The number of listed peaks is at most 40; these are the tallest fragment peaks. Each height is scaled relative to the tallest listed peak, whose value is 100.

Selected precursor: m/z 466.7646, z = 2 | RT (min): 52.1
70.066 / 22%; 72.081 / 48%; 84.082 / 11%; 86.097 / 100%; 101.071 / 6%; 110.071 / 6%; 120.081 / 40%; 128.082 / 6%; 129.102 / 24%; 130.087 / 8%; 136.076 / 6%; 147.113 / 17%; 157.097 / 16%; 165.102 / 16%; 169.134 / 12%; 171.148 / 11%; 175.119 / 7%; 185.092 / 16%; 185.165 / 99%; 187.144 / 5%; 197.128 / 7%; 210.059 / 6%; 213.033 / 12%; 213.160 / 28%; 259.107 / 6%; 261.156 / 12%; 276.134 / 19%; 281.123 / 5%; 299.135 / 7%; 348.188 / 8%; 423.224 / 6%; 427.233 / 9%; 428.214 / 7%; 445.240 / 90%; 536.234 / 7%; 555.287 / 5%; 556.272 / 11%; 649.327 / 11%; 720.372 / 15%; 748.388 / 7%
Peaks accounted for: 147.113: y(1) +K, 261.156: y(2) +N, 348.188: y(3) +S, 445.240: y(4) +P, 720.372: y(6) +FQ, 213.160: b(2) +LV, 129.102: y(1)-18, 130.087: y(1)-17, 427.233: y(4)-18, 428.214: y(4)-17, 555.287: y(5)-18, 556.272: y(5)-17, 185.165: a(2), 157.097: internal-PS-28, 185.092: internal-PS, 276.134: internal-FQ, 281.123: internal-PSN-18, 299.135: internal-PSN, 70.066: Imm-P, 72.081: Imm-V, 84.082: Imm-K-17, 86.097: Imm-L/I, 101.071: Imm-Q, 120.081: Imm-F
Peptide matches:
- LVFQPSNK: 99%
Modifications: none
Formula: C43H69N11O12
Mass error: +2.1 ppm
Intensity explained: 83%
Bonds covered: 5 of 7
Residues whose order the peaks leave open: L1-V2, F3-Q4

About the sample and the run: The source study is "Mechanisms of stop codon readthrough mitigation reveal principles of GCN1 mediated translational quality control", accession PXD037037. Organisms in this study: Caenorhabditis elegans and Homo sapiens. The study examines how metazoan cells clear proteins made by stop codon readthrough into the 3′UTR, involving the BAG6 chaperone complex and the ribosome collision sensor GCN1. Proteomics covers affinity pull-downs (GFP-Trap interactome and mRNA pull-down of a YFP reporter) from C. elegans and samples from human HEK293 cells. Protein cleavage by trypsin. Fragmentation by HCD; spectra measured on Q Exactive HF.